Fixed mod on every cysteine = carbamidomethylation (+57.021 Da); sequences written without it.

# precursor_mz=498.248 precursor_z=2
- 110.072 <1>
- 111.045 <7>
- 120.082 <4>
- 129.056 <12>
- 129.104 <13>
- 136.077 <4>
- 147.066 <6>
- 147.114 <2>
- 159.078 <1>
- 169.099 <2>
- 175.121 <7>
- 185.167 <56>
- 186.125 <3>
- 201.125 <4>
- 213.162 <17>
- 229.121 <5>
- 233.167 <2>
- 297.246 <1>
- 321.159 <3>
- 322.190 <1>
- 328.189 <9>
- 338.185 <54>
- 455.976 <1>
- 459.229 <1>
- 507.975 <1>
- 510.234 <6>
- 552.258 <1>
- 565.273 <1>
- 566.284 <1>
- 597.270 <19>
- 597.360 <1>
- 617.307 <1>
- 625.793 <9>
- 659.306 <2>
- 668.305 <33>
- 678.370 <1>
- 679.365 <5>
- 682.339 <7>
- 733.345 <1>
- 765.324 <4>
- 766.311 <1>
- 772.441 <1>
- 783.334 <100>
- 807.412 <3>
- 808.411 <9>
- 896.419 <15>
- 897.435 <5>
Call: VLDASGDYR
Confidence: firm
Elemental formula: C42H66N12O16
Theoretical neutral mass: 994.4720 Da
Intensity explained: 76%
Protein match: Beta-1,4-glucuronyltransferase 1 (B4GAT1, O43505)
Residues: 72-80
Order not fixed by the main ion series: G6-D7
Matched peaks:
136.077: Imm-Y
159.078: AS internal
175.121: y1
185.167: a2
201.125: LD-CO internal
213.162: b2
229.121: LD internal
321.159: y2-NH3
328.189: b3
338.185: y2
510.234: y4
597.270: y5
668.305: y6
765.324: y7-H2O
766.311: y7-NH3
783.334: y7
896.419: y8

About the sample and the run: The sample material stems from Homo sapiens. Fragmented using HCD.